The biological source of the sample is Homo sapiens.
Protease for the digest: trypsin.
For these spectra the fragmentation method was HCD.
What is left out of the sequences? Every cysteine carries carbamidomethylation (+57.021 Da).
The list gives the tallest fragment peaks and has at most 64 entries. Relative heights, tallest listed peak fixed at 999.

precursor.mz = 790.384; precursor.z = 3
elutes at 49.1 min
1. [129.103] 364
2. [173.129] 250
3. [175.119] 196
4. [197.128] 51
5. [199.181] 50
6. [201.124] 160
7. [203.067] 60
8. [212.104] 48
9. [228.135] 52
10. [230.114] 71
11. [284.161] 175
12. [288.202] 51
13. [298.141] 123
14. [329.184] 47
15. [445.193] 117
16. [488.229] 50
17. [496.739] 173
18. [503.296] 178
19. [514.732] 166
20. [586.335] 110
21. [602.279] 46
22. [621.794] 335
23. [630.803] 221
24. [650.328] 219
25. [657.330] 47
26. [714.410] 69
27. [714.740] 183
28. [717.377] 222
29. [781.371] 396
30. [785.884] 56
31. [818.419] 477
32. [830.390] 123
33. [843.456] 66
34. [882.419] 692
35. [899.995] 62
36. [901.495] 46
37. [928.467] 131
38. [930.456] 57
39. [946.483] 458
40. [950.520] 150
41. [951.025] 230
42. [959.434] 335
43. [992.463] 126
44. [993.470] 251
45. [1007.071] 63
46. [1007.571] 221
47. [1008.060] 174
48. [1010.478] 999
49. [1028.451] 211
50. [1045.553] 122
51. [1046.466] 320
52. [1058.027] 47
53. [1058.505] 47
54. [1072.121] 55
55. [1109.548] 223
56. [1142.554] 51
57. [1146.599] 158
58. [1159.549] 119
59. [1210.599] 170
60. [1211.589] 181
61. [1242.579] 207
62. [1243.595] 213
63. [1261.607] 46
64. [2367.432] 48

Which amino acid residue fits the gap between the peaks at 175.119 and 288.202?
Observed 113.083, residue mass 113.084, matched to leucine or isoleucine (L/I).

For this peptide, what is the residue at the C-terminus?
Arginine, symbol R.

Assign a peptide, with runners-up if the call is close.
{"DSLEKQEESITVQTMM(+15.99)NTLR": "98%"}

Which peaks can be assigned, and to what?
m/z 173.129: int(SL-CO)
m/z 175.119: y1+
m/z 201.124: int(SL)
m/z 203.067: b2+
m/z 212.104: int(QT-H2O)
m/z 228.135: int(VQ)
m/z 230.114: int(QT)
m/z 288.202: y2+
m/z 298.141: b3-H2O+
m/z 329.184: int(TVQ)
m/z 445.193: b4+
m/z 496.739: y8-H2O++
m/z 503.296: y4+
m/z 514.732: b9-H2O++
m/z 586.335: y5-CH4SO+
m/z 621.794: b11-H2O++
m/z 630.803: b11++
m/z 650.328: y5+
m/z 717.377: y6-CH4SO+
m/z 781.371: y6+
m/z 785.884: b14-H2O++
m/z 818.419: y7-CH4SO+
m/z 830.390: b7+
m/z 882.419: y7+
m/z 946.483: y8-CH4SO+
m/z 959.434: b8+
m/z 992.463: y8-H2O+
m/z 1010.478: y8+
m/z 1028.451: b9-H2O+
m/z 1045.553: y9-CH4SO+
m/z 1046.466: b9+
m/z 1109.548: y9+
m/z 1146.599: y10-CH4SO+
m/z 1159.549: b10+
m/z 1210.599: y10+
m/z 1242.579: b11-H2O+

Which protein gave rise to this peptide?
Secernin-1 (SCRN1, Q12765), residues 240 to 259.

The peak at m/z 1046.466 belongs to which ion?
The annotation at m/z 1046.466 is b9+, which stands for the first 9 residues (DSLEKQEES), charge 1+.

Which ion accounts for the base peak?
The peak at m/z 1010.478 is the ion y8+, which here means the last 8 residues (QTMMNTLR), charge 1+.

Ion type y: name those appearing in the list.
y1, y2, y4, y5, y6, y7, y8, y9 and y10.